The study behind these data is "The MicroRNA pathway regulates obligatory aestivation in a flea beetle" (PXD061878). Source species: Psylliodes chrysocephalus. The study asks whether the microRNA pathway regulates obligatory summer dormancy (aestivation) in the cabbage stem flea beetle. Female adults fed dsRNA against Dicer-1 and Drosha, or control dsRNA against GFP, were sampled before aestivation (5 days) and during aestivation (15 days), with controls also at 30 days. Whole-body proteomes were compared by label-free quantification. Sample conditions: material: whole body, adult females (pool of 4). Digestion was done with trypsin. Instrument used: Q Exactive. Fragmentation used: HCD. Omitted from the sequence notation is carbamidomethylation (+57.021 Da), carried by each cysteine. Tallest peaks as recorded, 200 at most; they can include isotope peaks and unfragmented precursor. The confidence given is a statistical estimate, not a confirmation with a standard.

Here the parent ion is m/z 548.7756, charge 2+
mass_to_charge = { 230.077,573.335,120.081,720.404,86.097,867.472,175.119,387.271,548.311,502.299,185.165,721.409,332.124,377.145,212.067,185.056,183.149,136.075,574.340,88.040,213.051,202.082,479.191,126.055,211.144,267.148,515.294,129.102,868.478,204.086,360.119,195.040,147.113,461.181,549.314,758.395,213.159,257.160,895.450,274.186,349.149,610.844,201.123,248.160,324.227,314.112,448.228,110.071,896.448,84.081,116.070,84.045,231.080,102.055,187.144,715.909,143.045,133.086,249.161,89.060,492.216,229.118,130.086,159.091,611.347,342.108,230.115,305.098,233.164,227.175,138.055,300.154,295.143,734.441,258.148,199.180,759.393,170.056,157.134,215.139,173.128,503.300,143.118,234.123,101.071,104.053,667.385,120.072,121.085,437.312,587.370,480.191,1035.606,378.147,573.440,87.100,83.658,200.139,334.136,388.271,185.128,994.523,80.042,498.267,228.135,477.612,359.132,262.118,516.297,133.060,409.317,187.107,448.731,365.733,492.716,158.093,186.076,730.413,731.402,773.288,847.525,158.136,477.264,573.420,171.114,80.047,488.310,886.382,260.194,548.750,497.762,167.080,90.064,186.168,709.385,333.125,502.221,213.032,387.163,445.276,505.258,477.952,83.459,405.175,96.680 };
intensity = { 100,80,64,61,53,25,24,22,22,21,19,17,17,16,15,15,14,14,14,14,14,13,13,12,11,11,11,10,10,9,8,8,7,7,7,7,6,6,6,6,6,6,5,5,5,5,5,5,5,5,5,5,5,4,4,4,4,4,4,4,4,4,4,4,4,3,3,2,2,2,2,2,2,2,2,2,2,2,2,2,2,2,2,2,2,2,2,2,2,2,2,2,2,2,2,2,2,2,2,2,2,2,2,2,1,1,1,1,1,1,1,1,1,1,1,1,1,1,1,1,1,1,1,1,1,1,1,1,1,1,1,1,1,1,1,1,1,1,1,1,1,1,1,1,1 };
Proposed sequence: DNFFADIVR
ID confidence: high
Mods: none | Formula: C50H73N13O15 | Calculated mass: 1095.5349 Da | Error: +1.6 ppm | Explained intensity: 63% | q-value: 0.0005 | Protein: Spermatogenesis-associated protein 20-like TRX domain-containing protein (PSYICH_LOCUS1759, A0A9P0CKQ5) | Protein positions: 374-382 | Observed mass: 1095.537 Da
Assigned peaks:
- 86.097: Imm-L/I
- 87.100: Imm-L/I 13C
- 88.040: a(1)
- 120.081: Imm-F
- 121.085: Imm-F 13C
- 158.093: y(1)-NH3
- 175.119: y(1)
- 185.165: internal IV-CO
- 186.168: internal IV-CO 13C
- 201.123: internal DI-CO
- 202.082: a(2)
- 212.067: b(2)-H2O
- 213.051: b(2)-NH3
- 213.159: internal IV
- 229.118: internal DI
- 230.077: b(2)
- 231.080: b(2) 13C
- 234.123: internal NF-CO
- 257.160: y(2)-NH3
- 262.118: internal NF
- 267.148: internal FF-CO
- 274.186: y(2)
- 295.143: internal FF
- 300.154: internal ADI
- 349.149: a(3)
- 359.132: b(3)-H2O
- 360.119: b(3)-NH3
- 377.145: b(3)
- 378.147: b(3) 13C
- 387.271: y(3)
- 388.271: y(3) 13C
- 502.299: y(4)
- 503.300: y(4) 13C
- 573.335: y(5)
- 574.340: y(5) 13C
- 720.404: y(6)
- 721.409: y(6) 13C
- 867.472: y(7)
- 868.478: y(7) 13C